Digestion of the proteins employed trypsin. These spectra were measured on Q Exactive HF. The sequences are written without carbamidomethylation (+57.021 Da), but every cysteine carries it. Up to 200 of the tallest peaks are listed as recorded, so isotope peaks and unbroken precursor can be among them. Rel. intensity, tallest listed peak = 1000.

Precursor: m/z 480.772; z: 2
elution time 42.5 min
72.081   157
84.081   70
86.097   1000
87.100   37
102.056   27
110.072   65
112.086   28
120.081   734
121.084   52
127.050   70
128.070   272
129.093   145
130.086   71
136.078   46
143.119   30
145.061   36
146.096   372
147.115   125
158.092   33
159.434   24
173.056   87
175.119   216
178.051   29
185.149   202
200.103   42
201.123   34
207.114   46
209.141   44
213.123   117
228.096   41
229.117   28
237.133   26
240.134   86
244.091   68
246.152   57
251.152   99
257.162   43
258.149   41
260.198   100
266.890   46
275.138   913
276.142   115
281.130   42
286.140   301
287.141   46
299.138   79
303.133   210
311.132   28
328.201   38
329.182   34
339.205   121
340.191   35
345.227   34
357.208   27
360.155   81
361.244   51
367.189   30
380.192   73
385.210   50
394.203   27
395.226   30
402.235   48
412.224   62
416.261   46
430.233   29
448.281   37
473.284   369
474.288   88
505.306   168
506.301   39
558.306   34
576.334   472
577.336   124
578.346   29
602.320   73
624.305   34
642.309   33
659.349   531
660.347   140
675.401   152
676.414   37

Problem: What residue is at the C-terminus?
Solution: It is lysine (K).

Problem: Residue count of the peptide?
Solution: It has 10 residues.

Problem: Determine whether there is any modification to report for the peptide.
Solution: The answer is no.

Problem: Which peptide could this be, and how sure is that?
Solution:
* GDLVAGSTLK | near certain

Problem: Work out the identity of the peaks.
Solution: 86.097 [Imm-L/I] | 576.334 [y6] | 286.140 [b3] | 505.306 [y5] | 72.081 [Imm-V] | 675.401 [y7] | 147.115 [y1] | 577.336 [y6+i] | 260.198 [y2] | 173.056 [b2] | 130.086 [y1-NH3] | 84.081 [Imm-K-NH3] | 361.244 [y3] | 385.210 [b4] | 287.141 [b3+i] | 258.149 [a3] | 87.100 [Imm-L/I+i] | 448.281 [y4] | 145.061 [a2]